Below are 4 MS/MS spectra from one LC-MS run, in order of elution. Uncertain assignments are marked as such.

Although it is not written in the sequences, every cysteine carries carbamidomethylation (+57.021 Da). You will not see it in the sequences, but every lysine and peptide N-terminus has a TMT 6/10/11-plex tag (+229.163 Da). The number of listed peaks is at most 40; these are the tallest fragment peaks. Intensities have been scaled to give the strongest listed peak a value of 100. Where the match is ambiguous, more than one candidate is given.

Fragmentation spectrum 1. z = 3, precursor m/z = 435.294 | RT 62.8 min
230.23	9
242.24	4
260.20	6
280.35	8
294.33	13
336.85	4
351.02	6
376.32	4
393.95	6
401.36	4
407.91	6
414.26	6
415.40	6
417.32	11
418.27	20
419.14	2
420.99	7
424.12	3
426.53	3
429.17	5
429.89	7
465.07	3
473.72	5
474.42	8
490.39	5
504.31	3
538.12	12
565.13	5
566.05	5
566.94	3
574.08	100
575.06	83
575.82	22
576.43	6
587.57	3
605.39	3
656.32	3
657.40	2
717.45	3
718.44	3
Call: KGGLGGK [0.35]
Measured neutral mass: 1302.860 Da
Peak annotations: 376.32 -> y(1); 490.39 -> y(3); 717.45 -> y(6); 587.57 -> b(1); 294.33 -> b(1)++; 407.91 -> b(4)++

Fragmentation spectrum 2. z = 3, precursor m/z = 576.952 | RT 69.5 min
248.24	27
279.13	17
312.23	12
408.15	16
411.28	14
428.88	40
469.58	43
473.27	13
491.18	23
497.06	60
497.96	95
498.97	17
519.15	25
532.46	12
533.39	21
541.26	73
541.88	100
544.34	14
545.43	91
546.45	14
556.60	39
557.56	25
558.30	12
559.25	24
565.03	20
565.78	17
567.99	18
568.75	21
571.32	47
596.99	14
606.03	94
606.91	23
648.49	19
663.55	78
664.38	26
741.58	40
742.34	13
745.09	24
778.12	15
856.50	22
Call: none found
Measured neutral mass: 1727.834 Da

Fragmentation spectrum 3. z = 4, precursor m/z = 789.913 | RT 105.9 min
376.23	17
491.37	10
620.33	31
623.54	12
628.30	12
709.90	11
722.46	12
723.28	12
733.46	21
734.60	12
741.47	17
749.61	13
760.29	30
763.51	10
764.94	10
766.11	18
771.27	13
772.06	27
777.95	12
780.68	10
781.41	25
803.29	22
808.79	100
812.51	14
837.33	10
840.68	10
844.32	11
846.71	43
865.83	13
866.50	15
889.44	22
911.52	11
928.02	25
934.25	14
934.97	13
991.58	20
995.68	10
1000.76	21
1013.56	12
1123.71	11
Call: unassigned
Measured neutral mass: 3155.623 Da

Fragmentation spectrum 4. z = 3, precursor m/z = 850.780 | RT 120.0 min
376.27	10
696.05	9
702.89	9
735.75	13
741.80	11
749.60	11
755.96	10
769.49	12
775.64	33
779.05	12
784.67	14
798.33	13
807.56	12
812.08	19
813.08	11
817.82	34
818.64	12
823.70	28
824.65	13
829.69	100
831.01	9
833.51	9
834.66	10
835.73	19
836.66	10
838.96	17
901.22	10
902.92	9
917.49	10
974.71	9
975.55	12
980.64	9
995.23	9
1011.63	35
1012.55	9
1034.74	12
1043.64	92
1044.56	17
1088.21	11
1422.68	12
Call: no confident match
Measured neutral mass: 2549.318 Da

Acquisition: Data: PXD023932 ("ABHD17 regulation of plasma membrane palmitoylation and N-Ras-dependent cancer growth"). Organism(s): Homo sapiens. The study characterises ABD957, a selective covalent inhibitor of ABHD17 depalmitoylases, and its effects on N-Ras and proteome-wide protein palmitoylation in NRAS-mutant acute myeloid leukemia cells. OCI-AML3 cells were treated with inhibitors (for example ABD957 or Palmostatin M) and metabolically labelled in situ with the alkyne fatty acid probe 17-ODYA. Labelled proteins were then enriched and quantified by LC-MS. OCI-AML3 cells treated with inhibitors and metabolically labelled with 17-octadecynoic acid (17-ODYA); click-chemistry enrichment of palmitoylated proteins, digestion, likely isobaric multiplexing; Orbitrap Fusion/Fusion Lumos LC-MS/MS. Sample conditions: strain: OCI-AML3; material: cells. The proteins underwent trypsin digestion. The experiment used CID for fragmentation. Fragments were measured at unit resolution, so match them within 0.5 m/z.